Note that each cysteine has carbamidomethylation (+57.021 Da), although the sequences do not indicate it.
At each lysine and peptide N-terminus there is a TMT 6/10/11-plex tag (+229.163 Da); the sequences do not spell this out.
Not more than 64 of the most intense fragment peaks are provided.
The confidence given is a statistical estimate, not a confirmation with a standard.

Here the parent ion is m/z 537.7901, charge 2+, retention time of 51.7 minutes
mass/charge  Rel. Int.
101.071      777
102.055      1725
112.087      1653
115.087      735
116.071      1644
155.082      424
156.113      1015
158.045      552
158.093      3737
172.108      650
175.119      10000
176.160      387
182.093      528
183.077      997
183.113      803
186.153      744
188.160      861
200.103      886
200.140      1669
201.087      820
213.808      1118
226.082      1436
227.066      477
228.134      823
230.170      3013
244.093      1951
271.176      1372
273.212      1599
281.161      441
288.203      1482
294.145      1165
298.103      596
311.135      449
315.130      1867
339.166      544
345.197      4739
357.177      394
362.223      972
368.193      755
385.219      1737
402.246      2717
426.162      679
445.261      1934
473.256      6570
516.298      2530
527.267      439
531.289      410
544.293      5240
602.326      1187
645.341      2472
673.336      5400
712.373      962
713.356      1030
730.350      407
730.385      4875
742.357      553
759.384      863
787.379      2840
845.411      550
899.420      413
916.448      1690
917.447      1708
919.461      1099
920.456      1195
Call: DQAENLR
Match confidence: 0.99
Mods: only the fixed ones
Molecular formula: C41[13C]4H76N13[15N]O16
Calculated monoisotopic mass: 1073.5668 Da
Matched intensity: 78%
Bonds covered: 6 of 6
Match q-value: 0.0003
Precursor neutral mass: 1073.566 Da
Stretches of unproven order: none
Identified fragments:
immonium Q 101.071
immonium E 102.055
immonium R-NH3 112.087
y1-NH3 158.093
int QA-CO 172.108
y1 175.119
int AE-H2O 183.077
int QA 200.103
int NL-CO 200.140
int AE 201.087
int EN-H2O 226.082
int NL 228.134
whole tag 230.170
int EN 244.093
y2-NH3 271.176
y2 288.203
int AEN 315.130
int ENL-H2O 339.166
b1 345.197
int ENL 357.177
y3-NH3 385.219
y3 402.246
a2 445.261
b2 473.256
a3 516.298
b3-NH3 527.267
y4 531.289
b3 544.293
y5 602.326
a4 645.341
b4 673.336
y6-H2O 712.373
y6-NH3 713.356
y6 730.385
a5 759.384
b5 787.379

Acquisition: The sample material stems from Drosophila melanogaster. Recorded for this sample: material: whole embryos; time: 3-5 h after egg laying (post-MZT); extract: iPOND streptavidin pull-down of EdU-labelled nascent chromatin; multiplexed conditions: EdU pulse and thymidine chase replicates. The digesting enzyme was trypsin. Ions fragmented via HCD.